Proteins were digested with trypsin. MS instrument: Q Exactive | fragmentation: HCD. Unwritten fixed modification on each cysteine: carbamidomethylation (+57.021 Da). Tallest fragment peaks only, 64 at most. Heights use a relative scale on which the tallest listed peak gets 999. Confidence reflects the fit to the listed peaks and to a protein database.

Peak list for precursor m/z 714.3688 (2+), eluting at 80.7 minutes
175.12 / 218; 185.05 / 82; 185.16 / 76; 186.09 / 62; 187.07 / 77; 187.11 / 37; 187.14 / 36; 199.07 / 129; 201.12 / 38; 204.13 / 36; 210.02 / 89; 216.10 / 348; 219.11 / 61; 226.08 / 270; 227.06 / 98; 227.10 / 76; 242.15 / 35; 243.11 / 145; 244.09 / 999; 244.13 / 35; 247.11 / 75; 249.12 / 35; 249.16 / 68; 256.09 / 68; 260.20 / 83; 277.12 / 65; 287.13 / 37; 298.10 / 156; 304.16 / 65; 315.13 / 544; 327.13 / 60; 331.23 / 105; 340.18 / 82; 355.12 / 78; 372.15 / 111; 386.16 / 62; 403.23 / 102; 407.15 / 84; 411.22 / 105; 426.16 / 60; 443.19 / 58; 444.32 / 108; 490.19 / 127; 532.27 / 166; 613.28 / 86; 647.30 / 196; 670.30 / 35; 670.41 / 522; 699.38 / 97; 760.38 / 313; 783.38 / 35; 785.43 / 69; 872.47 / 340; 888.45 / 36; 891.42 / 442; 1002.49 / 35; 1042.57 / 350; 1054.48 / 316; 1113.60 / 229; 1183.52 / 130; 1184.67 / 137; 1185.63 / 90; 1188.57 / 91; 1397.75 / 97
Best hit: NEAAGISDPELALK (high)
Modified residues: none
Monoisotopic mass: 1426.7304 Da
Error: -5.1 ppm
Intensity explained: 52%
Neutral mass: 1426.723 Da
Peak labels: {"y2 +LK": 260.20, "y3 +A": 331.23, "y4 +L": 444.32, "y6 +PE": 670.41, "y7 +D": 785.43, "y8 +S": 872.47, "y10 +GI": 1042.57, "y11 +A": 1113.60, "b2 +NE": 244.09, "b3 +A": 315.13, "b4 +A": 386.16, "b5 +G": 443.19, "b2-H2O": 226.08, "b2-NH3": 227.06, "b3-NH3": 298.10, "b5-NH3": 426.16, "a2": 216.10, "a3": 287.13, "IS internal": 201.12, "PE internal": 227.10, "AGI internal": 242.15, "PEL internal": 340.18, "PELA internal": 411.22}